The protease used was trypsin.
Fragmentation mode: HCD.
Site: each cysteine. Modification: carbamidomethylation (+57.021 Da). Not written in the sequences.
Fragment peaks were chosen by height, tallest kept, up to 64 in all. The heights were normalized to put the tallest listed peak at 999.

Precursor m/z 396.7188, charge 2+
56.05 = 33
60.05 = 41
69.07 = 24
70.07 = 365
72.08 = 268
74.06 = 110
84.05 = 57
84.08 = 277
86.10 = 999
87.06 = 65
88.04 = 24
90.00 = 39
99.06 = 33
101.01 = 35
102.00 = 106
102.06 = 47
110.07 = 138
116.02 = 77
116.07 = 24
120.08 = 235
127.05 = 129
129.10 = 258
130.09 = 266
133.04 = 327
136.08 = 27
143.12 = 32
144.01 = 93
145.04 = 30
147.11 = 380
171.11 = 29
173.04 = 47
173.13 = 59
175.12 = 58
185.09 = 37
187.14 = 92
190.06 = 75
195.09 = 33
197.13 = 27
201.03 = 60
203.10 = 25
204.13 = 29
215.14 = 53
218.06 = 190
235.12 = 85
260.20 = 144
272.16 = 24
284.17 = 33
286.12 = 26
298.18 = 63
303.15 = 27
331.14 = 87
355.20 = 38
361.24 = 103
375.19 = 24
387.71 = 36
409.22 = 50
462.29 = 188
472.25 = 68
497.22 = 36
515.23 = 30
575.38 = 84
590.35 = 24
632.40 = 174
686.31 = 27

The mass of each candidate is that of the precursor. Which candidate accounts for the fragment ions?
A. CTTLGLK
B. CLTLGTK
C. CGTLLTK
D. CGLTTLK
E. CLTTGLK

The peptide is CGLTTLK (D). b and y ions matched: 3 for A, 2 for B, 5 for C, 8 for D and 3 for E.

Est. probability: 0.99
Peak labels: y1 147.11 | y2 260.20 | y3 361.24 | y4 462.29 | y5 575.38 | y6 632.40 | b2 218.06 | b3 331.14 | y1-H2O 129.10 | y1-NH3 130.09 | b5-H2O 515.23 | a1 133.04 | a2 190.06 | a3 303.15 | precursor-H2O 2+ 387.71 | int. GL-CO 143.12 | int. GL 171.11 | int. TT-H2O 185.09 | int. LT-CO 187.14 | int. LT-H2O 197.13 | int. TT 203.10 | int. LT 215.14 | int. GLT 272.16 | imm T 74.06 | imm K-NH3 84.08 | imm L/I 86.10